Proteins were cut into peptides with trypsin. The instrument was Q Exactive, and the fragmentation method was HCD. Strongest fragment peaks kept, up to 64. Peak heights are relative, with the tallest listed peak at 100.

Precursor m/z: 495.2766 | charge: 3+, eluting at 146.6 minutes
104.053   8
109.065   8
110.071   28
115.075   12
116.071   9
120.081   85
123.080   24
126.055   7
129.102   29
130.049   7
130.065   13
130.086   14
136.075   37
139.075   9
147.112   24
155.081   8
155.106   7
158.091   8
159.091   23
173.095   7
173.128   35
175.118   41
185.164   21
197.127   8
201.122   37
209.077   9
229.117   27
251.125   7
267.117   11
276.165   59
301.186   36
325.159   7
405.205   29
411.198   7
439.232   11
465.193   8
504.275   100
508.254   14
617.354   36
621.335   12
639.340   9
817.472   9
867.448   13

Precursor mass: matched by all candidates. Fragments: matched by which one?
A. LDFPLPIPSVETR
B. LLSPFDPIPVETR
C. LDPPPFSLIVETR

Chosen: C (LDPPPFSLIVETR). Matches (b and y ions) = 5 for A, 4 for B and 8 for C.

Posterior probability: 0.99
Peak identities: [(120.081, "F immonium"), (158.091, "y1-NH3"), (175.118, "y1"), (201.122, "a2"), (229.117, "b2"), (276.165, "y2"), (405.205, "y3"), (439.232, "int PPPF"), (504.275, "y4"), (617.354, "y5"), (817.472, "y7"), (867.448, "b8")]